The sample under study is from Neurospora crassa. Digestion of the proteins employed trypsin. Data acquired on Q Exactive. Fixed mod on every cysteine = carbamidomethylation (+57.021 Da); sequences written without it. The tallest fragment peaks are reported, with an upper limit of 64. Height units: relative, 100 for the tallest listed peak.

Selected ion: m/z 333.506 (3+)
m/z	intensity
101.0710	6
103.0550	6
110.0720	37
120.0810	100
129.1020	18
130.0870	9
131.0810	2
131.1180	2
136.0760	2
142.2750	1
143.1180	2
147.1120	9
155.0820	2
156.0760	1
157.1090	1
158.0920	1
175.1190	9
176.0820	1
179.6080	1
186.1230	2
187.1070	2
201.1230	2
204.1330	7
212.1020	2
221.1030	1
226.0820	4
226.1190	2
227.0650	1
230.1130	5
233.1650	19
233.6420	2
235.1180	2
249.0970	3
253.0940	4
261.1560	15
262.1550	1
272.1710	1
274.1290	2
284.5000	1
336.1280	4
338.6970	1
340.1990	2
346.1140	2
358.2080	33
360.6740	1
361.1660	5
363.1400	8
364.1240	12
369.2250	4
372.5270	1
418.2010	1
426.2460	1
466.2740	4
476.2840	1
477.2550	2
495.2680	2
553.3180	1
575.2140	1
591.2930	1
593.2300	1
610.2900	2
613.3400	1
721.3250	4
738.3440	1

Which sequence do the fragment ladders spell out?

Precursor: m/z 333.506; charge: 3+; neutral mass: 997.496 Da.

From the C-terminus, the y series, with water plus one proton (19.018) as its origin:
y1 147.1120: +128.0942 = K
y2 204.1330: +57.0210 = G
y4 358.2080: +154.0750 = a gap consistent with G + P
y5 495.2680: +137.0600 = H
y6 610.2900: +115.0220 = D
Whole peptide (MH+) minus the last y ion: 388.21 = a gap (residues unknown)

b series, read from the N-terminus, starting from a proton (1.007):
b2 261.1560: +260.1487 = a gap consistent with F + L/I
b ion 738.3440: +477.1880 = a gap (residues unknown)
(MH+ - H2O) less the final b ion: 242.15 = a gap consistent with K + N

The complement of y 610.2900 lies 128.06 from b 261.1560: Q
The complement of y 358.2080 lies 97.04 from b 738.3440: P
The complement of y 204.1330 lies 57.03 from b 738.3440: G

These singly charged ions give only part of the sequence: [gap 260.1487]QDHPGGK.

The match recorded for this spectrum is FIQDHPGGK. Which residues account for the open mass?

FI accounts for the 260.1487 gap (calc. 260.152).
Its calculated mass is 997.498 Da, and the precursor gives 997.496.

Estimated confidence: 0.99
Identified fragments: 101.0710 [imm Q]; 110.0720 [imm H]; 120.0810 [imm F]; 129.1020 [y_1-H2O]; 130.0870 [y_1-NH3]; 131.0810 [y_3(2+)]; 147.1120 [y_1]; 155.0820 [internal PG]; 179.6080 [y_4(2+)]; 186.1230 [y_2-H2O]; 187.1070 [y_2-NH3]; 204.1330 [y_2]; 212.1020 [internal PGG]; 233.1650 [a_2]; 235.1180 [internal HP]; 253.0940 [internal DH]; 261.1560 [b_2]; 340.1990 [y_4-H2O]; 358.2080 [y_4]; 360.6740 [b_6-H2O(2+)]; 361.1660 [b_6-NH3(2+)]; 495.2680 [y_5]; 610.2900 [y_6]; 721.3250 [b_6-NH3]; 738.3440 [b_6]